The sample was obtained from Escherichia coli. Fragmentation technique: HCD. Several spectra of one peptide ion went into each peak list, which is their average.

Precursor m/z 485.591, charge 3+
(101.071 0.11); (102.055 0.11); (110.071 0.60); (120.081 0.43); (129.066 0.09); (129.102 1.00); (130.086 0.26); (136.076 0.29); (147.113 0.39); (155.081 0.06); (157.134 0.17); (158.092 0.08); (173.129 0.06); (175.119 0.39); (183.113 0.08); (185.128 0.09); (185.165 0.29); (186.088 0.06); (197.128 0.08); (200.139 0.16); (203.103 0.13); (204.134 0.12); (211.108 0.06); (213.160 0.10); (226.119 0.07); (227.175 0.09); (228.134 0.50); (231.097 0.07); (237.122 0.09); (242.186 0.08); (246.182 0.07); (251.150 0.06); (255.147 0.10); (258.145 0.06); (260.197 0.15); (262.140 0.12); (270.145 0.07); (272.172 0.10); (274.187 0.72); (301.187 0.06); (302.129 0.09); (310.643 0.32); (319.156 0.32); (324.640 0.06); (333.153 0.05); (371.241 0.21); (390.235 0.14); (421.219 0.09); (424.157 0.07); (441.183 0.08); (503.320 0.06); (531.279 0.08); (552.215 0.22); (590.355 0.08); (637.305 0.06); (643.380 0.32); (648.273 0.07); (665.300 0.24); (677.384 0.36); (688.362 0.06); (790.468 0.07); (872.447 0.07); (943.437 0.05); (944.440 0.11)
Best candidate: GDHNQLISSIKDK (0.99)
Mods: none | Molecular formula: C61H103N19O22 | Monoisotopic mass: 1453.7525 Da | Intensity explained: 36% | Cleavages seen: 9 of 12 | Taxon: Escherichia coli | Order not fixed by the main ion series: G1-N4
Interpreted peaks: y1-H2O 129.102, H immonium 110.071, y1 147.113, y6 677.384, y1-NH3 130.086, b6 665.300, b5 552.215, y3 390.235, y2 262.140, Q immonium 101.071, y5 590.355, b4 424.157, b6-NH3 648.273, y7 790.468, a6 637.305, y4 503.320, b6-NH3++ 324.640, b6++ 333.153